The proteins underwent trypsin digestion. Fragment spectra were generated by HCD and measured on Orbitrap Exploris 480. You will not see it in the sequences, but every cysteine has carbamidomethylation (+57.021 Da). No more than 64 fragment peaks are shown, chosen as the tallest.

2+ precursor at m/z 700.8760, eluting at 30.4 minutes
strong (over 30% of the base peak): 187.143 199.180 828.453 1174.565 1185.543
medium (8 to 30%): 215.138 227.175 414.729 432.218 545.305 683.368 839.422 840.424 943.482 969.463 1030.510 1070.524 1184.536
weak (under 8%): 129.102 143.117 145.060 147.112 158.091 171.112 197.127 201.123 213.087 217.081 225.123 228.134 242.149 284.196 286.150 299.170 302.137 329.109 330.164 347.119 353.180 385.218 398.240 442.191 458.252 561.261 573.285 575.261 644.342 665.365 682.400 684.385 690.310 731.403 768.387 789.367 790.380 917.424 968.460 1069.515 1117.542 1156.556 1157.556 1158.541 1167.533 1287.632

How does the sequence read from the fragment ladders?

The precursor has m/z 700.8760 and charge 2+, which gives a neutral mass of 1399.737 Da.

y fragments, read from the C-terminus, starting with one water and one proton (19.018):
y(n) 432.218: +413.200 = a gap, not read here
y(n) 545.305: +113.087 = L/I
y(n) 731.403: +186.098 = a gap that may be W, or S + V (this step gives no order)
y(n) 828.453: +97.050 = P
y(n) 943.482: +115.029 = D
y(n) 1030.510: +87.028 = S
y(n) 1117.542: +87.032 = S
y(n) 1174.565: +57.023 = G
From the last y ion up to MH+: 226.18 = a gap consistent with L/I + L/I

b ladder, read from the N-terminal end, beginning with a proton (1.007):
b2 227.175: +226.168 = a gap consistent with L/I + L/I
b3 284.196: +57.021 = G
b(n) 573.285: +289.089 = a gap that may be C(+57.02) + E (this step gives no order)

Putting the steps together: [226.168 Da]GSSDP[186.098 Da]L[413.200 Da]. This is not a full sequence. L is written for L/I.

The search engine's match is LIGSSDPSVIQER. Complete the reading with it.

The gap of 226.168 is LI, calculated 226.168.
The gap of 186.098 is SV, calculated 186.100.
The gap of 413.200 is QER, calculated 413.202.
The peptide's calculated mass is 1399.731 Da.

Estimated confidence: 99%
Fragment annotation: IG-CO internal 143.117; GS internal 145.060; y1-NH3+ 158.091; IG internal 171.112; a2+ 199.180; DP internal 213.087; b2+ 227.175; IQ internal 242.149; b3+ 284.196; y2-H2O+ 286.150; GSSD internal 347.119; y7++ 414.729; y3+ 432.218; y4+ 545.305; b6+ 573.285; y6+ 731.403; y7+ 828.453; y8+ 943.482; y9+ 1030.510; y10+ 1117.542; y11-H2O+ 1156.556; y11-H2O+ M+1 1157.556; y11+ 1174.565